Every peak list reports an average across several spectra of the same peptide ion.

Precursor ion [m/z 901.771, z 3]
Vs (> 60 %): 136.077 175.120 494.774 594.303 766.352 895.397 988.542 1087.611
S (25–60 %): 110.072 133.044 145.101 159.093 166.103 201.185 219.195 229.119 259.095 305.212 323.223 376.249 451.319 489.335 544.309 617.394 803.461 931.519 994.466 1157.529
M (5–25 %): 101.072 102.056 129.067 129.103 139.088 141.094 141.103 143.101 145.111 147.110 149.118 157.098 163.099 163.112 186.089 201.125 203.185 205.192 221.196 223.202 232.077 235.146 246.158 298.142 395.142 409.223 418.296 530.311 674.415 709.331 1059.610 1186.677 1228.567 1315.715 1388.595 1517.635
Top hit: [+304.2054]-ALQGEQGVVEC[+57.0215]AYVEGDGQYAR (very strong)
Explained intensity: 62%
Backbone bonds with an ion: 20 of 21
Protein: Malate dehydrogenase (mdh, P61889)
Identified fragments:
175.120 y1
246.158 y2
409.223 y3
594.303 y5
709.331 y6
766.352 y7
895.397 y8
994.466 y9
1157.529 y10
1228.567 y11
1388.595 y12
1517.635 y13
376.249 b1
489.335 b2
617.394 b3
674.415 b4
803.461 b5
931.519 b6
988.542 b7
1087.611 b8
1186.677 b9
1315.715 b10
1059.610 a8
129.103 GV-CO internal
157.098 GV internal
186.089 QG internal
201.125 VE-CO internal
229.119 VE internal
232.077 C[+57.0215]A internal
395.142 C[+57.0215]AY internal
101.072 imm. Q
102.056 imm. E
133.044 imm. C(cam)
136.077 imm. Y
305.212 intact tag

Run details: The sample originates from Escherichia coli. The peptide ions were fragmented by HCD.